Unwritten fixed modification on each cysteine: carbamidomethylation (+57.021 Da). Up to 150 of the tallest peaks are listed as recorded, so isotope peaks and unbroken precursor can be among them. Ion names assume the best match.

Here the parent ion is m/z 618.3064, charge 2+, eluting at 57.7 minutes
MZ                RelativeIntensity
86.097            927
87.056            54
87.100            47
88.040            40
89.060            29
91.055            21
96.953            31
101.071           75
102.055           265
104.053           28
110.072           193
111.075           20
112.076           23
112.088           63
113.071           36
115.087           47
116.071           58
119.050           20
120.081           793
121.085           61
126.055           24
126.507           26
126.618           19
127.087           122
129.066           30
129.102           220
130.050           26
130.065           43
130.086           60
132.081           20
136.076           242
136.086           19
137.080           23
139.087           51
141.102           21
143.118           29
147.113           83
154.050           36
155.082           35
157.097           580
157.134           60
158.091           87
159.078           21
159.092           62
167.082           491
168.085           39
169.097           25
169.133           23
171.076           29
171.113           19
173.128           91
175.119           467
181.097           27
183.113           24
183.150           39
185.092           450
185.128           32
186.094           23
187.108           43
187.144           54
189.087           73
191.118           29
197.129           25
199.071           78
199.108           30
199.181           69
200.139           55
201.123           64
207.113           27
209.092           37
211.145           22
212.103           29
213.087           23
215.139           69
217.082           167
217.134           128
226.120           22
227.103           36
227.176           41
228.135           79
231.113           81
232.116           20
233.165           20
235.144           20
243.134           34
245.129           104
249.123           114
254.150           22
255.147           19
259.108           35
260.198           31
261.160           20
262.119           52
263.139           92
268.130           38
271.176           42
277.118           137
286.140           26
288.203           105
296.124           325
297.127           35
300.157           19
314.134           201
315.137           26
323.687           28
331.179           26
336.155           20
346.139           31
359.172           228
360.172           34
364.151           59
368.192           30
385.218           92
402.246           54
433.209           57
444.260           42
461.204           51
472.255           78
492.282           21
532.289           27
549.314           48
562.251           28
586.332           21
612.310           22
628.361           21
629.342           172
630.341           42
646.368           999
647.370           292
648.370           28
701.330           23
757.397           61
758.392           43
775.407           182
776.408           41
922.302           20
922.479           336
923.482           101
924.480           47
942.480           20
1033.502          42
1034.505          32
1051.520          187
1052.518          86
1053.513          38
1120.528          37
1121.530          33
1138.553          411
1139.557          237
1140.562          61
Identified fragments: 175.119 y1; 288.203 y2; 402.246 y3; 549.314 y4; 646.368 y5; 323.687 y5^2; 775.407 y6; 922.479 y7; 1051.520 y8; 1138.553 y9; 185.092 b2; 314.134 b3; 461.204 b4; 158.091 y1-17; 271.176 y2-17; 385.218 y3-17; 532.289 y4-17; 629.342 y5-17; 757.397 y6-18; 1033.502 y8-18; 167.082 b2-18; 296.124 b3-18; 157.097 a2; 286.140 a3; 433.209 a4; 189.087 int(SE-28); 199.071 int(SE-18); 199.108 int(EP-28); 200.139 int(NL-28); 209.092 int(EP-18); 217.082 int(SE); 217.134 int(PF-28); 227.103 int(EP); 228.135 int(NL); 245.129 int(PF); 249.123 int(EF-28); 259.108 int(EF-18); 262.119 int(FN); 277.118 int(EF); 346.139 int(SEF-18); 359.172 int(PFN); 364.151 int(SEF); 472.255 int(PFNL); 86.097 immonium L/I; 87.056 immonium N; 102.055 immonium E; 112.088 immonium R-17; 120.081 immonium F; 87.100 immonium L/I+i; 121.085 immonium F+i; 168.085 b2-18+i; 186.094 b2+i; 297.127 b3-18+i; 315.137 b3+i; 360.172 int(PFN)+i; 630.341 y5-17+i; 647.370 y5+i; 648.370 y5+2i; 776.408 y6+i; 923.482 y7+i; 924.480 y7+2i; 1034.505 y8-18+i; 1052.518 y8+i; 1053.513 y8+2i; 1139.557 y9+i; 1140.562 y9+2i
Suggested sequence: PSEFEPFNLR
Estimated confidence: 99%
PTMs: none
Molecular formula: C57H82N14O17
Calculated mass: 1234.5982 Da
Precursor error: +0.0 ppm
Explained intensity: 75%
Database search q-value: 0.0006
Measured neutral mass: 1234.598 Da
Cleavage: one end was not made by the enzyme
Residues whose order the peaks leave open: none

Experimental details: Digestion enzyme: trypsin. Fragmented using HCD.